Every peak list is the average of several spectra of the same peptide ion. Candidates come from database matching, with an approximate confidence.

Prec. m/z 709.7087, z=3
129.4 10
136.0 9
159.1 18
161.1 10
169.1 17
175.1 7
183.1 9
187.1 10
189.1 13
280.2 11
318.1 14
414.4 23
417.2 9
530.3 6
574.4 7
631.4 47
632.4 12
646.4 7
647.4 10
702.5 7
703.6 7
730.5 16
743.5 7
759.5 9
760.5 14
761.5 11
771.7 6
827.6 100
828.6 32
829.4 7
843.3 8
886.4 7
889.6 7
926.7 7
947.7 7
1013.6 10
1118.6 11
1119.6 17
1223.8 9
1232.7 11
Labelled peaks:
| m/z | ion |
|---|---|
| 175.1 | y1 +R |
| 574.4 | y6 |
| 631.4 | y7 +G |
| 730.5 | y8 +V |
| 827.6 | y9 +P |
| 414.4 | y9^2+ |
| 926.7 | y10 +V |
| 1013.6 | y11 +S |
| 1223.8 | y13 +PL |
| 189.1 | b2 +GM |
| 318.1 | b3 +E |
| 417.2 | b4 +V |
| 530.3 | b5 +I |
| 886.4 | b9-H2O |
| 161.1 | a2 |
| 632.4 | y7 isotope |
| 828.6 | y9 isotope |
Matches:
- GMEVIDTGTPLSVPVGGATLGR (0.99)
Mods: none; Elemental formula: C91H155N25O31S

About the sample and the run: The sample is from Zea mays. Fragmentation by HCD. Fragment m/z values are accurate only to about 0.5.